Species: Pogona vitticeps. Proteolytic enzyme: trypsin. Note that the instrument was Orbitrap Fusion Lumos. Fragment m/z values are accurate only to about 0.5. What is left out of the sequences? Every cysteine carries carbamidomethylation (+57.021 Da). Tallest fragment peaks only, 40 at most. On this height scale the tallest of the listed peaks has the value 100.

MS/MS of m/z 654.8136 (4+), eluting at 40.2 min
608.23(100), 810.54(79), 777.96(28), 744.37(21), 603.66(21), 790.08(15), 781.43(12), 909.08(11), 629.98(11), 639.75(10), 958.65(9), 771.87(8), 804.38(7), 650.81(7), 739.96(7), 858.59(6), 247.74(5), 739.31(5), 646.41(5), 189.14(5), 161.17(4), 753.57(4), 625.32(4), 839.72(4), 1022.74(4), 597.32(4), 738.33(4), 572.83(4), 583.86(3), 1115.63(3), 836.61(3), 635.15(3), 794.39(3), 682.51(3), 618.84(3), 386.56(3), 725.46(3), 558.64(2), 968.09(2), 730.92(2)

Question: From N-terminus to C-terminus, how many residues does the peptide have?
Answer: Peptide length = 22 residues.

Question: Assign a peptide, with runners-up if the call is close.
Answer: TSPTGEKVTHTGQVYEEYDYRR, 0.99

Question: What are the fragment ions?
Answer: 161.17 a2, 189.14 b2, 247.74 y3^2, 597.32 y8^2, 639.75 y15^3, 739.31 y11^2, 744.37 y18^3, 777.96 y19^3, 790.08 y12^2, 810.54 y20^3, 909.08 y14^2, 958.65 y15^2, 1022.74 y16^2, 1115.63 y18^2

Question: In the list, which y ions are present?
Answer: y3, y8, y11, y12, y14, y15, y16, y18, y19 and y20.

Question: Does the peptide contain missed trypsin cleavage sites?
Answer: Missed after K7 and R21; count 2.